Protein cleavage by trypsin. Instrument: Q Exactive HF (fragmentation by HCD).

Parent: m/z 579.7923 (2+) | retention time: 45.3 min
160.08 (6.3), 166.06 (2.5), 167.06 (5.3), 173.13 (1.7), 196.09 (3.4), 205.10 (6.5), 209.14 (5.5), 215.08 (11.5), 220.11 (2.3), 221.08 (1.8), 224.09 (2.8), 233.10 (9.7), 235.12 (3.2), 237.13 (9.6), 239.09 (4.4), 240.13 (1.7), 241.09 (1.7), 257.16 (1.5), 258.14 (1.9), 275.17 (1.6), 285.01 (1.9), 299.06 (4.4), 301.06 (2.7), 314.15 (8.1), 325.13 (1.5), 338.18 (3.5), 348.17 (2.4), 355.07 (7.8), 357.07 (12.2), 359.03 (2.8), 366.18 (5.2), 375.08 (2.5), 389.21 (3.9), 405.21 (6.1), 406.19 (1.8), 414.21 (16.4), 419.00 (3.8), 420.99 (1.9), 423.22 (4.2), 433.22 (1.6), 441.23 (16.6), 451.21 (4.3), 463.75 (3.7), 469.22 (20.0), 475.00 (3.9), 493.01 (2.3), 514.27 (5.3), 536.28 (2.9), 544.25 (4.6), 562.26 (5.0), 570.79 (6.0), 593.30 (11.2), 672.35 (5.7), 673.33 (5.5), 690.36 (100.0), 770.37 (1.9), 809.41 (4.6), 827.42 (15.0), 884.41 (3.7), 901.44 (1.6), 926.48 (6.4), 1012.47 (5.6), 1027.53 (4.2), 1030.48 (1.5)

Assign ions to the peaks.
a2 (205.10); VH-CO internal (209.14); b2-H2O (215.08); b2 (233.10); HP internal (235.12); VH internal (237.13); y2-H2O (257.16); y2-NH3 (258.14); y2 (275.17); b3-H2O (314.15); TVH internal (338.18); y4 (389.21); y8 2+ (414.21); a4 (441.23); b4-H2O (451.21); y9 2+ (463.75); b4 (469.22); y10 2+ (514.27); y5 (536.28); PGFGGQ internal (544.25); p-H2O 2+ (570.79); y6 (593.30); y7-NH3 (673.33); y7 (690.36); b7 (770.37); y8 (827.42); b9 (884.41); y9 (926.48); b10 (1012.47); y10 (1027.53)

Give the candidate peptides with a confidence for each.
MTVHPGFGGQK
Posterior probability: 0.99

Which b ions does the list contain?
b2, b4, b7, b9 and b10.

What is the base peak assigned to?
m/z 690.36 = y7; the last 7 residues (PGFGGQK), charge 1+.

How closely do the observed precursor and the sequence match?
The error is +4.2 ppm relative to the theoretical m/z of 579.7899.

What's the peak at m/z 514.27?
Identity of m/z 514.27: y10 2+ - the last 10 residues (TVHPGFGGQK), charge 2+.